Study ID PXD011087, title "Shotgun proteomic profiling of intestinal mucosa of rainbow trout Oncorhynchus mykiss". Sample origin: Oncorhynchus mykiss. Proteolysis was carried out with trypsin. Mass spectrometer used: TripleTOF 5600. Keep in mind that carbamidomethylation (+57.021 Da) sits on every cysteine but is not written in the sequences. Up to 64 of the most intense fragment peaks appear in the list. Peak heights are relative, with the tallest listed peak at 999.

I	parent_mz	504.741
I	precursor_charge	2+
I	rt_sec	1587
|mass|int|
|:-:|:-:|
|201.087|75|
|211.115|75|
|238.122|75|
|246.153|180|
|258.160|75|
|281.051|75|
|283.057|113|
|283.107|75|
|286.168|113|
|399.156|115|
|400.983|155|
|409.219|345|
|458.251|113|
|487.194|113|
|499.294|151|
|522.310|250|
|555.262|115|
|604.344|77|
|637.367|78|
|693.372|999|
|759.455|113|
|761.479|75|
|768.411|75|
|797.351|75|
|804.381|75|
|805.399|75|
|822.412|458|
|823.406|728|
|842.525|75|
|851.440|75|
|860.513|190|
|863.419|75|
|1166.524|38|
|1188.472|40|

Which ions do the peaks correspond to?
AE internal 201.09, y2 246.15, y3 409.22, y4 522.31, y6 693.37, y7-NH3 805.40, y7 822.41

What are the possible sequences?
DAEGNIYAR (firm)

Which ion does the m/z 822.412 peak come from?
m/z 822.412 represents y7, namely the last 7 residues (EGNIYAR), charge 1+.

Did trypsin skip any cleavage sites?
No missed cleavages.